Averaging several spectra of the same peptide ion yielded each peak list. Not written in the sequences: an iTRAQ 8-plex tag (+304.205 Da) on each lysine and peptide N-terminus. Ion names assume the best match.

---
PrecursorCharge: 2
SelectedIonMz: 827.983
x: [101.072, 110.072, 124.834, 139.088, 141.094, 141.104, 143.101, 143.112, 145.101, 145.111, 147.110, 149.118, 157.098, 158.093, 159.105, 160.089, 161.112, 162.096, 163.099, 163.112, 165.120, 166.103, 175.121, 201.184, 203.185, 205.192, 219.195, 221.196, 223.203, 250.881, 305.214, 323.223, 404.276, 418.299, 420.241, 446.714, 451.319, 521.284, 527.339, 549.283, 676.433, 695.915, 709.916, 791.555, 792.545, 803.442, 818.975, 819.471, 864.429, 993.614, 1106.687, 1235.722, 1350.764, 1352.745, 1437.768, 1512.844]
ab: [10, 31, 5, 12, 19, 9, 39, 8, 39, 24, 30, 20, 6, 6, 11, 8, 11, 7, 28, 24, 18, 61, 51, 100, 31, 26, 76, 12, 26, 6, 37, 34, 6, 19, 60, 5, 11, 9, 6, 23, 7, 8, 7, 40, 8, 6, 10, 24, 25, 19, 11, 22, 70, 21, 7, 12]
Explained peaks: y1 at 175.12, y4 at 791.56, y6 at 993.61, y7 at 1106.69, y8 at 1235.72, b1 at 420.24, b2 at 549.28, b5 at 864.43, y1-NH3 at 158.09, a2 at 521.28, prec-H2O 2+ at 818.98, prec-NH3 2+ at 819.47, cleaved tag at 305.21, y4 isotope at 792.55
Rank 1: DELSDALKR
Chance of being right: 99%
PTMs: only the fixed ones
Calculated monoisotopic mass: 1653.9511 Da
Intensity explained: 27%
Organism: Escherichia coli
Residues the ladder does not order: S4-D5, A6-K8

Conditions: Sample: Escherichia coli. Method used for fragmentation: HCD.